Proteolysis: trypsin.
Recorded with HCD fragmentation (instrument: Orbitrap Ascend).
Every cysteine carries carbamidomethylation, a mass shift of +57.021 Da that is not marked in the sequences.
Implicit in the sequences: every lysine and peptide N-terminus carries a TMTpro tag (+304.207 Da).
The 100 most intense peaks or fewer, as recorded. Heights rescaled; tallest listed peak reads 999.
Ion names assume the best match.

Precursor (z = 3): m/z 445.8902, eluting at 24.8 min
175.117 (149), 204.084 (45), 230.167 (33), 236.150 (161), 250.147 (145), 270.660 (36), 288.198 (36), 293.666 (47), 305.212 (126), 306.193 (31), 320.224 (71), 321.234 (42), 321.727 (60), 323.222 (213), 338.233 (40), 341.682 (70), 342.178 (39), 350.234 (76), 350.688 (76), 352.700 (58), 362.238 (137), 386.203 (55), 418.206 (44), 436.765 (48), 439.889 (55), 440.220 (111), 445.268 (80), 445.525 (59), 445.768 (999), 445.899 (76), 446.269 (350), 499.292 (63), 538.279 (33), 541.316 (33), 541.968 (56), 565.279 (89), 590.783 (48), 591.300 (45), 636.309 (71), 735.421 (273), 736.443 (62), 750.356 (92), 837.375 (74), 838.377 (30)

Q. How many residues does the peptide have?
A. Residues: 9.

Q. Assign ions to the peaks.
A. 175.117 is y1 +R, 418.206 is y3 +QD, 565.279 is y4 +F, 636.309 is y5 +A, 750.356 is y6 +N, 837.375 is y7 +S, 362.238 is b1 +G, 499.292 is b2 +H, 250.147 is b2²⁺, 293.666 is b3²⁺ +S, 350.688 is b4²⁺ +N, 386.203 is b5²⁺ +A, 341.682 is b4-H2O²⁺, 342.178 is b4-NH3²⁺, 439.889 is p-H2O³⁺, 440.220 is p-NH3³⁺, 305.212 is tag ion, 838.377 is y7 iso1

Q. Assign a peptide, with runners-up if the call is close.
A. GHSNAFQDR
Certainty: almost certain

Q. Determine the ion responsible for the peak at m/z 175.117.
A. The ion at m/z 175.117 is y1, corresponding to the last residue (R), charge 1+.

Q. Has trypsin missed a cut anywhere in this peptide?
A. Missed sites: 0.

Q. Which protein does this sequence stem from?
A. Elongin-A (ELOA, Q14241, Homo sapiens), residues 213 to 221; number of other genes with the same peptide: 1.

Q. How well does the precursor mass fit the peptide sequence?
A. That is an error of -12.3 ppm, since the calculated m/z is 445.8957.